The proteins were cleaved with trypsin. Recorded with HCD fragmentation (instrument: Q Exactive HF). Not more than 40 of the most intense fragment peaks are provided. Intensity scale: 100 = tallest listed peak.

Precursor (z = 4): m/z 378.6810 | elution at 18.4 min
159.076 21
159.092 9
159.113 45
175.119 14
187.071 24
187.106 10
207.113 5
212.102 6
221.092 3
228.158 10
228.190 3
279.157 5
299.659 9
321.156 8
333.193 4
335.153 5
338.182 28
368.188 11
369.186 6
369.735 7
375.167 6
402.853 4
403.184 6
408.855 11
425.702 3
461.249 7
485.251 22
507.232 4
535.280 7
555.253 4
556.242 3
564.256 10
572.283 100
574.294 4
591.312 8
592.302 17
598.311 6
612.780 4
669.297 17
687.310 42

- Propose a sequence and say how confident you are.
  SVTPNYDHHGAWK (secure, 99%)

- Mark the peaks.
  {"159.092": "Imm-W", "159.113": "a2", "187.106": "b2", "299.659": "y5^2", "333.193": "y2", "368.188": "y6^2", "375.167": "int PNY", "403.184": "int HHGA", "408.855": "y10^3", "425.702": "y7^2", "461.249": "y4", "507.232": "y8^2", "555.253": "y9-18^2", "564.256": "y9^2", "598.311": "y5", "612.780": "y10^2"}

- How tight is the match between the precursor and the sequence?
  Expected m/z 378.6811; deviation -0.3 ppm.

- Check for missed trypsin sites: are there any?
  It has none.

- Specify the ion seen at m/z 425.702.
  m/z 425.702 is y7^2: the last 7 residues (DHHGAWK), charge 2+.